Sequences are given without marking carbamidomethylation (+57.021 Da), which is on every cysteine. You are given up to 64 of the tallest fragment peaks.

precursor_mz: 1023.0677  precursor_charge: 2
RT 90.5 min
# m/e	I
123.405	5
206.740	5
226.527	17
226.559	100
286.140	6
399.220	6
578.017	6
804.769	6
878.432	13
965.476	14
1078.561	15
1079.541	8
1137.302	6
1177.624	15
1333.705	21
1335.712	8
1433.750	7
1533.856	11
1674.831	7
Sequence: LIGDITVGVVLSPAATYEAR
Confidence: 90%
Other contenders: -
Explained intensity: 36%
Bonds covered: 7 of 19
Protein match: 3-ketoacyl-CoA thiolase (FOMPIDRAFT_1059682, S8FTH8)
Measured neutral mass: 2044.121 Da
Fragment annotation:
878.432	y8
965.476	y9
1078.561	y10
1177.624	y11
1333.705	y13
1533.856	y15
399.220	b4
286.140	IGD internal

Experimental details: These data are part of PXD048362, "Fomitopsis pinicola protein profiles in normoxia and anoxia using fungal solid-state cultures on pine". The sample comes from Fomitopsis pinicola. The digesting enzyme was trypsin. The mass spectrometer was Orbitrap Exploris 480.